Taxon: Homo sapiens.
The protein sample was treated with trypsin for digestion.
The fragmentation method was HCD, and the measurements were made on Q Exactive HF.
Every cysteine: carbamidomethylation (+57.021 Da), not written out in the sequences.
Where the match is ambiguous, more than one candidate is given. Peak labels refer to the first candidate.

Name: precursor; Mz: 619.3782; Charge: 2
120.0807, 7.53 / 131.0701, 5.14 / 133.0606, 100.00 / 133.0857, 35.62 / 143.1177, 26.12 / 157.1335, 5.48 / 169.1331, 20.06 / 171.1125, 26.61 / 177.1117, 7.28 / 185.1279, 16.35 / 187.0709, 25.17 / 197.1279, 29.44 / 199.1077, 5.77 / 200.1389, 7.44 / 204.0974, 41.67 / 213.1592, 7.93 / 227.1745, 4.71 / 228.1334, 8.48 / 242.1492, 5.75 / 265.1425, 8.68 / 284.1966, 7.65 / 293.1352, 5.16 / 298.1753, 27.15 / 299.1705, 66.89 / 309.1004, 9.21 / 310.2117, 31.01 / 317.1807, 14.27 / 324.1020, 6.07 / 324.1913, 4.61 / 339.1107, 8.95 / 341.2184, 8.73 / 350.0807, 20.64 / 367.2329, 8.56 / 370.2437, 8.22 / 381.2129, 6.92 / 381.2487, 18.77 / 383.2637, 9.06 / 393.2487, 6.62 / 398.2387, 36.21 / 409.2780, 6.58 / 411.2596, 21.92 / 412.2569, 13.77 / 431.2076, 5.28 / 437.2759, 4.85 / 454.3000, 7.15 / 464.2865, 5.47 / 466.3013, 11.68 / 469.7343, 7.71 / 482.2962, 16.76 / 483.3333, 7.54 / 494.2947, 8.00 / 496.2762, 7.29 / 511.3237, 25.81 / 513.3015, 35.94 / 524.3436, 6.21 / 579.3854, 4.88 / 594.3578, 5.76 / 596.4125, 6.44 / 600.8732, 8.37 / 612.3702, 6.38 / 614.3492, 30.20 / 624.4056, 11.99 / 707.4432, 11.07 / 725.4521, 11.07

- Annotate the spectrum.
    133.0606 y1
  299.1705 b3
  204.0974 y2
  398.2387 b4
  513.3015 y5
  310.2117 int(PVL)
  614.3492 y6
  197.1279 int(PV)
  298.1753 int(TPV)
  171.1125 b2
  143.1177 a2
  511.3237 b5
  187.0709 y2-17
  411.2596 int(LTPV)
  169.1331 int(PV-28)
  381.2487 int(PVLA)
  185.1279 int(LA)
  317.1807 y3
  624.4056 b6
  707.4432 b7-18
  725.4521 b7
  341.2184 int(LQV)
  228.1334 int(QV)
  370.2437 a4
  494.2947 b5-17
  213.1592 int(VL)
  284.1966 int(VLA)
  200.1389 int(QV-28)
  496.2762 y5-17
  454.3000 int(LQVL)
  381.2129 b4-17
  596.4125 a6
  199.1077 int(TP)
  242.1492 int(LQ)
  157.1335 int(LA-28)
  227.1745 int(LL)

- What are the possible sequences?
  GLQVLLTPVLAN
Probability: 0.99

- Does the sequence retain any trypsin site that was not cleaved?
  None present.

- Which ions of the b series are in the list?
  b2, b3, b4, b5, b6 and b7.

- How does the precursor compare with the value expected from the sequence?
  theoretical_mz=619.3794; error=-1.9 ppm.

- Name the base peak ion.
  m/z 133.0606 corresponds to y1, i.e. the last residue (N), charge 1+.